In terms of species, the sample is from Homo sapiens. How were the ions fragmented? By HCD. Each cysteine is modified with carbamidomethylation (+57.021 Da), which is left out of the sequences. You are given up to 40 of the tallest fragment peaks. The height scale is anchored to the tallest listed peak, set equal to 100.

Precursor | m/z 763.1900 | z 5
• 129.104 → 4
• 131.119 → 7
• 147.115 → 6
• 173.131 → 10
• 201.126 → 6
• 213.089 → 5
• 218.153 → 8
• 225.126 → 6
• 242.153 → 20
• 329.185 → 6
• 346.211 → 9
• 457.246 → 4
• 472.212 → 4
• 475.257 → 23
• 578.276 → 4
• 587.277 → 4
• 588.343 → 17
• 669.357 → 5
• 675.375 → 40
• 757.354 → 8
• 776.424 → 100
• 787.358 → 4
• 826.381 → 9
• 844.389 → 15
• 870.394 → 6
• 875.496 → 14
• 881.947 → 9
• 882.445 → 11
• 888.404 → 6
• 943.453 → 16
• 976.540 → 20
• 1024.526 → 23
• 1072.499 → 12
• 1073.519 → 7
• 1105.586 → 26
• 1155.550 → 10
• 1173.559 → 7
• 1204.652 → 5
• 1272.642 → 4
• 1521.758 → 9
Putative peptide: (+42.01)-WSEPLYSLRPEHARERLQDDSVETVTSIEQAK, probability 90%
Modifications: acetylation on the N-terminus
Monoisotopic mass: 3810.8813 Da
Mass error: +8.5 ppm
Explained intensity: 71%
Bonds covered: 14 of 31
Protein: Protein farnesyltransferase subunit beta (FNTB, P49356)
Location: 19-50
Protein's organism: Homo sapiens
Precursor neutral mass: 3810.914 Da
Residues the ladder does not order: W1-R14, E15-R16, L17-Q18, D19-S21
Peak labels: 776.424: y7, 675.375: y6, 1105.586: y10, 475.257: y4, 1024.526: y18^2+, 976.540: y9, 242.153: internal LQ, 588.343: y5, 875.496: y8, 882.445: y16^2+ 13C, 346.211: y3, 1521.758: y14, 881.947: y16^2+, 218.153: y2, 329.185: y3-NH3, 147.115: y1, 201.126: y2-NH3, 1204.652: y11, 472.212: internal LQDD, 457.246: y4-H2O, 129.104: y1-H2O